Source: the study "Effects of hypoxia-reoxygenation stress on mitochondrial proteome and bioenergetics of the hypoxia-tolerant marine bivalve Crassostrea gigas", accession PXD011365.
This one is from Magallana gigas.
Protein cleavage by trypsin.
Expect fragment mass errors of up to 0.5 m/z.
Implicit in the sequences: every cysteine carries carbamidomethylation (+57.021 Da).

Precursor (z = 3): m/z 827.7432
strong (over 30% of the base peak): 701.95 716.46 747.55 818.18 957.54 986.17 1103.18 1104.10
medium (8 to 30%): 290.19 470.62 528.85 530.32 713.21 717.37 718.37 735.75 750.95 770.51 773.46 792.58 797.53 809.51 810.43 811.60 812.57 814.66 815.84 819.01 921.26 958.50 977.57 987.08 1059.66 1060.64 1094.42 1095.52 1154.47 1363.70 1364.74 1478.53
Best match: YLSFPARGEDCEVQIGENKLR (very likely)
Modified residues: only the fixed ones | Chemical formula: C107H169N31O35S | Calculated monoisotopic mass: 2480.2118 Da | Precursor mass error: -1.6 ppm | Cleavages seen: 9 of 20 | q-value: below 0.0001 | Protein match: Alpha-crystallin B chain (CGI_10012084, K1PS84)
Annotated peaks: 528.85 y9^2+, 530.32 y4, 713.21 b12^2+, 716.46 y6, 717.37 y6 isotope, 735.75 y19^3+, 773.46 y20^3+, 957.54 y8, 958.50 y8 isotope, 986.17 y17^2+, 1059.66 y18^2+, 1103.18 y19^2+, 1154.47 b20^2+